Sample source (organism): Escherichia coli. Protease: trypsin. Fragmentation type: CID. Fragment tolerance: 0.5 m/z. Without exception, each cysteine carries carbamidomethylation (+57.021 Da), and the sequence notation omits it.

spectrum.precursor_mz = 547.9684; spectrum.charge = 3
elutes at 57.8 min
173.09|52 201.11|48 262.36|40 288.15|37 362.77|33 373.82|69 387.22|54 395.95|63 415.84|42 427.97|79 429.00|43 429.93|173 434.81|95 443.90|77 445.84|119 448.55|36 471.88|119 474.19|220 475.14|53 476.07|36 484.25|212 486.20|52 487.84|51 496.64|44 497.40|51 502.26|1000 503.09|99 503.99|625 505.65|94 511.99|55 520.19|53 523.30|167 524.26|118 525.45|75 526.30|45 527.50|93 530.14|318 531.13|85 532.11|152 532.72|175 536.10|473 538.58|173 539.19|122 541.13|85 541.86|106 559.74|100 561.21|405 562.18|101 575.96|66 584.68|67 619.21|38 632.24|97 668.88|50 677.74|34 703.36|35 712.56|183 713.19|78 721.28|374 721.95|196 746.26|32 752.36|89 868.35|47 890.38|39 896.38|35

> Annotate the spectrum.
y3 at 387.22, y4 at 474.19, y5 at 561.21, y6 at 632.24, y7 at 746.26, y9 at 890.38, y9^2 at 445.84, y10^2 at 502.26, y14^2 at 721.28, b2 at 201.11, b7 at 752.36, b9 at 896.38, b10^2 at 505.65, b11^2 at 541.13, b12^2 at 584.68, a2 at 173.09, y4 isotope at 475.14, y5 isotope at 562.18

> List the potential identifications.
SISTHLLGSNASSVIR
Reliability: secure
Alternatives: n/a

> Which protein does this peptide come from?
Universal stress protein G (uspG, Q8XBT3), residues 117 to 132.

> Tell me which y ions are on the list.
y3, y4, y5, y6, y7, y9, y10 and y14.

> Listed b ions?
b2, b7, b9, b10, b11 and b12.